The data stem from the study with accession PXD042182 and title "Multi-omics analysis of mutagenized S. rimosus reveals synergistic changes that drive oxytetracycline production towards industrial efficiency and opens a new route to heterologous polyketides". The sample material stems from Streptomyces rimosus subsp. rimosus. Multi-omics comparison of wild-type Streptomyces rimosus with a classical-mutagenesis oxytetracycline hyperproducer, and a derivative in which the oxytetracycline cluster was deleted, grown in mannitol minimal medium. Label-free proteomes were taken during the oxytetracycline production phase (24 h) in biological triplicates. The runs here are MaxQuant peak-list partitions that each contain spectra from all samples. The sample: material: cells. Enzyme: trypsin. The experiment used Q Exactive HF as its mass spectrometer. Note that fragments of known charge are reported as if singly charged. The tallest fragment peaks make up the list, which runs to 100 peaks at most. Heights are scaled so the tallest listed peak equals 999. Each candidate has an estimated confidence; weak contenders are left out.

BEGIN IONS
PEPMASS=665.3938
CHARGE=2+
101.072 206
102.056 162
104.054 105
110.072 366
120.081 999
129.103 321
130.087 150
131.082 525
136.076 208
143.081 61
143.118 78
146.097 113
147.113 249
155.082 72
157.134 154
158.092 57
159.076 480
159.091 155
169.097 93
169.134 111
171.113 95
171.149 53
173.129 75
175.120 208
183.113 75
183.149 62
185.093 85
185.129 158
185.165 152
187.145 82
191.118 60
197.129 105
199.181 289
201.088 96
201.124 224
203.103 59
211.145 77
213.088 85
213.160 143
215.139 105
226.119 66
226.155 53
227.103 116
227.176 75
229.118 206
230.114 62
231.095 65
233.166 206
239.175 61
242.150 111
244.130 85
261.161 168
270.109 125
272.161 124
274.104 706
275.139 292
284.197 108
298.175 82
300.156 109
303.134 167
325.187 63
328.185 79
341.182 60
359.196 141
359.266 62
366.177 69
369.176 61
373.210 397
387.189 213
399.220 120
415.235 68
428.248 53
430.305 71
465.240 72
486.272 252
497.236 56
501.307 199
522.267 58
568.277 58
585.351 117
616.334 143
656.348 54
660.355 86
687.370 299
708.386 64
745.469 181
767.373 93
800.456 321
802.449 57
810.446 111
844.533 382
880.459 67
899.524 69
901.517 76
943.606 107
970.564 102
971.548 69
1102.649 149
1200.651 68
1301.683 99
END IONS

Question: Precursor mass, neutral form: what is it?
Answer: Neutral mass = 2 × (m/z − 1.00728) = 1328.773 Da.

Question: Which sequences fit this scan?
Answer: SADLVVAMLAVLK
Est. probability: 99%

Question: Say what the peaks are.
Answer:
ion	m/z
imm M	104.054
y(1)-18	129.103
y(1)-17	130.087
a(2)	131.082
y(1)	147.113
b(2)	159.076
b(3)	274.104
int LAV	284.197
int ADL	300.156
int DLV	328.185
a(4)	359.196
y(3)	359.266
b(4)-18	369.176
b(4)	387.189
int VAML	415.235
y(4)	430.305
y(7)	745.469
y(8)	844.533
y(9)	943.606

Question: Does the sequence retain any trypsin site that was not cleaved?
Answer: No site was missed.

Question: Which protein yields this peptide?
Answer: Linear gramicidin synthase subunit B (lgrB1, A0ABY3YSQ8), residues 1509 to 1521.

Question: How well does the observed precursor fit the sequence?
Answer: The mass error is -0.5 ppm, as the calculated m/z is 665.3942.